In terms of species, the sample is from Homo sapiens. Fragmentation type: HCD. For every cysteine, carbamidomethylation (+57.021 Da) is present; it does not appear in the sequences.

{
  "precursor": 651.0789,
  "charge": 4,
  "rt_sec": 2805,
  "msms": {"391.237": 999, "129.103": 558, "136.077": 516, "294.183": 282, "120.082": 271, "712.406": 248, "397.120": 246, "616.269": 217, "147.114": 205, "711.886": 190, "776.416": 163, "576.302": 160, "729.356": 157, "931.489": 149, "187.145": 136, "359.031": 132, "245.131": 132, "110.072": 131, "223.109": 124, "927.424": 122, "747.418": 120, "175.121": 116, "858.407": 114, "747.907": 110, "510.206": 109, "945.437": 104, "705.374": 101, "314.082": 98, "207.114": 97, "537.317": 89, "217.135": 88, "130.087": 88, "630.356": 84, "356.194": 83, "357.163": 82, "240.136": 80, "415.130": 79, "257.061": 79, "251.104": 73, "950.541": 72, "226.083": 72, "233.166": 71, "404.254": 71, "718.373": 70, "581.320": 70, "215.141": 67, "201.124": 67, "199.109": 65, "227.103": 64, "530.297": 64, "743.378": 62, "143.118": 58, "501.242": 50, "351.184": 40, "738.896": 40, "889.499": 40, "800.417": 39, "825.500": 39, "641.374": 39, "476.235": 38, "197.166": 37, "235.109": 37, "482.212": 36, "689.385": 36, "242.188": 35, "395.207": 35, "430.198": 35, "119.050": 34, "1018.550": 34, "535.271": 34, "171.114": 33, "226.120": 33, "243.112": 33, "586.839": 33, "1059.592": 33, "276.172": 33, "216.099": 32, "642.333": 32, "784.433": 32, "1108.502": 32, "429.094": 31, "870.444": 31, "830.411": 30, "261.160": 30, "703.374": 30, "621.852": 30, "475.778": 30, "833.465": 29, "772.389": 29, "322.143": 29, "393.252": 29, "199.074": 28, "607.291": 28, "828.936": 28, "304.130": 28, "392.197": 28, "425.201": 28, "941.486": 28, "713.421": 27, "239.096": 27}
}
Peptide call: DTRNELESYAYSLKNQIGDKEK (99%)
Mods: none; Calculated monoisotopic mass: 2600.2718 Da; Intensity explained: 35%; Protein's organism: Homo sapiens; Observed mass: 2600.286 Da; Residues whose order the peaks leave open: D1-E5, N15-Q16, G18-D19, K20-E21
Peak identities: 129.103 -> y1-H2O; 130.087 -> y1-NH3; 136.077 -> imm. Y; 147.114 -> y1; 199.074 -> b2-H2O; 304.130 -> internal SYA-H2O; 322.143 -> internal SYA; 356.194 -> internal NQI; 404.254 -> y3; 430.198 -> internal GDKE; 501.242 -> internal TRNE; 530.297 -> y9^2; 576.302 -> y5; 586.839 -> y10^2; 616.269 -> b5; 630.356 -> y11^2; 689.385 -> y6; 703.374 -> y12-NH3^2; 711.886 -> y12^2; 729.356 -> b6; 738.896 -> y13-NH3^2; 800.417 -> y7-NH3; 828.936 -> y14^2; 858.407 -> b7; 927.424 -> b8-H2O; 931.489 -> y8; 945.437 -> b8; 1059.592 -> y9; 1108.502 -> b9